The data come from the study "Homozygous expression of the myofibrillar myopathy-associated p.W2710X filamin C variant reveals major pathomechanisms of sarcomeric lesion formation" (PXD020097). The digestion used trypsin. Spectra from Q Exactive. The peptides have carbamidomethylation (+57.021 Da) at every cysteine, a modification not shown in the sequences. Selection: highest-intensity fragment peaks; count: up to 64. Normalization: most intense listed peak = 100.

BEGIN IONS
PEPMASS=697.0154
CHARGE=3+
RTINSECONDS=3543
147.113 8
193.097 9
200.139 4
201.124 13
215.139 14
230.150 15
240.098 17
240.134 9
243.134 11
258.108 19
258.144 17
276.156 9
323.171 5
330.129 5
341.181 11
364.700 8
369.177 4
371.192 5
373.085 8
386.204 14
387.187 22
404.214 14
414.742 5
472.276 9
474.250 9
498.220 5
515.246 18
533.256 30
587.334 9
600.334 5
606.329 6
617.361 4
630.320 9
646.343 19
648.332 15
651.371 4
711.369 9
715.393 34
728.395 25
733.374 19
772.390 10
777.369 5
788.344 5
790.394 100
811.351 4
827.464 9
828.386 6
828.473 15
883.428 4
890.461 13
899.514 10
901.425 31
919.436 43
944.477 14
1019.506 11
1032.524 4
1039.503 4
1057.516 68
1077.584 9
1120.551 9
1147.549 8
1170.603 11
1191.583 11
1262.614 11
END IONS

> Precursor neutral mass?
Result 2088.024 Da; calc: (m/z − 1.00728) × 3.

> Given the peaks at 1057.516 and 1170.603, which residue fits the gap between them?
The separation is 113.087, consistent with leucine or isoleucine (L/I) at residue mass 113.084.

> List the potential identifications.
1. TKLEQQVDDLEGSLEQEK, almost certain, 99%

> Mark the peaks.
147.11 (y1+) | 276.16 (y2+) | 404.21 (y3+) | 533.26 (y4+) | 646.34 (y5+) | 733.37 (y6+) | 790.39 (y7+) | 919.44 (y8+) | 1032.52 (y9+) | 1147.55 (y10+) | 230.15 (b2+) | 472.28 (b4+) | 600.33 (b5+) | 728.40 (b6+) | 364.70 (b6++) | 827.46 (b7+) | 1057.52 (b9+) | 1170.60 (b10+) | 258.14 (y2-H2O+) | 386.20 (y3-H2O+) | 387.19 (y3-NH3+) | 515.25 (y4-H2O+) | 772.39 (y7-H2O+) | 901.43 (y8-H2O+) | 711.37 (b6-NH3+) | 1039.50 (b9-H2O+) | 201.12 (SL internal) | 215.14 (LE-CO internal) | 240.10 (EQ-H2O internal) | 243.13 (LE internal) | 258.11 (EQ internal) | 330.13 (VDD internal) | 371.19 (LEQ internal)

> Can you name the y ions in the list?
y1, y2, y3, y4, y5, y6, y7, y8, y9 and y10.

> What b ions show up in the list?
b2, b4, b5, b6, b7, b9 and b10.

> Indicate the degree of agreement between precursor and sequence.
The m/z calculates to 697.0147, so the error is +1.0 ppm.